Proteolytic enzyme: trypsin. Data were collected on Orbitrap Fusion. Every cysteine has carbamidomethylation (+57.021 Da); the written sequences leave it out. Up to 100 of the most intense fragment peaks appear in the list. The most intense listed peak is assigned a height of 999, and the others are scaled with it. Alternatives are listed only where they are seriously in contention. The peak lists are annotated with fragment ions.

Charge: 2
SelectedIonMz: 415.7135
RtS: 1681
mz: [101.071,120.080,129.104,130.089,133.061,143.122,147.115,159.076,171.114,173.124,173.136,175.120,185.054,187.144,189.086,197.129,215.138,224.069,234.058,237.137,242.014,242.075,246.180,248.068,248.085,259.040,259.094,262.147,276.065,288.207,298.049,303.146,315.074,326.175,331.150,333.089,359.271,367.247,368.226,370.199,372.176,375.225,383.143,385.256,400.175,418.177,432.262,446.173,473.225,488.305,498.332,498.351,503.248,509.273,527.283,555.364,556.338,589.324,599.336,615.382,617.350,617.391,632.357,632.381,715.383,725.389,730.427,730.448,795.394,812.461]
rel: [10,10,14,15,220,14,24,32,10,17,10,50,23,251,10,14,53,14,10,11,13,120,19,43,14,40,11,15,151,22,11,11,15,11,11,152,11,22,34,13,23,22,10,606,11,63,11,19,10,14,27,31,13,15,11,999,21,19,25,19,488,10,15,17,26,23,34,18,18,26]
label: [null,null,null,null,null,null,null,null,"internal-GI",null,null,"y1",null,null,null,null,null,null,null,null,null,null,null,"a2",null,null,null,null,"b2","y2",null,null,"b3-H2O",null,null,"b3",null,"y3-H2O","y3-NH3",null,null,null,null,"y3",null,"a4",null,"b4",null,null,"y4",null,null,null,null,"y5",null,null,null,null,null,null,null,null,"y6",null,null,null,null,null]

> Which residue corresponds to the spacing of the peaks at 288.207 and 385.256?
The interval measures 97.049 and matches proline (P), residue mass 97.053.

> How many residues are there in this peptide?
Length: 7 residues.

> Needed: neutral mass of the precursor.
By the relation M = (m/z − 1.00728) × 2, M is 829.412 Da.

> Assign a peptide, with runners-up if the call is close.
DCGIPLR, probability 0.99